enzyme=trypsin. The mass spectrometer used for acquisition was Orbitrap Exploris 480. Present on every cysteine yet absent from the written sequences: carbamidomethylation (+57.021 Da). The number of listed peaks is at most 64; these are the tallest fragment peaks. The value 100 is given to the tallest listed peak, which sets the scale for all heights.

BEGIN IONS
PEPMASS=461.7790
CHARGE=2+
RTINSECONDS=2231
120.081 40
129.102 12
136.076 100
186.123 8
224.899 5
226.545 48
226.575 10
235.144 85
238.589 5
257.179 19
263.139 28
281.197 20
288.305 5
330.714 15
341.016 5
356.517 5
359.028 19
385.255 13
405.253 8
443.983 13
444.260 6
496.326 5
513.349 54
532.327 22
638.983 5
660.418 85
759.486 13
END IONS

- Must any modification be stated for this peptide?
  Nope.

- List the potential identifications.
  YVFPIRK (prob. 0.90)

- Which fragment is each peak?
  136.076 [imm(Y)], 235.144 [a2], 660.418 [y5], 513.349 [y4], 120.081 [imm(F)], 263.139 [b2], 257.179 [y4^2], 330.714 [y5^2], 759.486 [y6], 129.102 [y1-18], 496.326 [y4-17]

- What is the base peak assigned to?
  m/z: 136.076 | Ion: imm(Y) | Description: the immonium ion of tyrosine

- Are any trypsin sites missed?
  1 missed, following R6.

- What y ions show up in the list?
  y4, y5 and y6.

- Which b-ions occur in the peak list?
  b2.